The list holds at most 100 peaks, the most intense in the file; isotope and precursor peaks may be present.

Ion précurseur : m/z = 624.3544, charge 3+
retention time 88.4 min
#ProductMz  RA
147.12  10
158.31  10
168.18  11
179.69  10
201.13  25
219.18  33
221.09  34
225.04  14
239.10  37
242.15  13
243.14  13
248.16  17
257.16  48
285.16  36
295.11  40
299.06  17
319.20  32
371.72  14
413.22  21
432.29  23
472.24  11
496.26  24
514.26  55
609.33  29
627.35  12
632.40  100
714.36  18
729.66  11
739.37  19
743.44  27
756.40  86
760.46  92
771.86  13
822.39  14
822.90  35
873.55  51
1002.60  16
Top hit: (+57.02)-NLQTLEIELQSLLATK
Probability: 0.75
Peak assignments:
ion	m/z
y1	147.12
y2	248.16
y3	319.20
y4	432.29
y6	632.40
y7	760.46
y8	873.55
y9	1002.60
b2	285.16
b3	413.22
b4	514.26
b5	627.35
b6	756.40
y7-17	743.44
y7-18^2	371.72
b4-18	496.26
b5-18	609.33
b6-17	739.37
a2	257.16
internal SL	201.13
internal LQ	242.15
internal LE	243.14
internal QTLE	472.24

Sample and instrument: Derived from Homo sapiens. Conditions of this sample: material: laser-microdissected glomeruli (FFPE kidney biopsy); clinical group: dense deposit disease. The protease here was trypsin.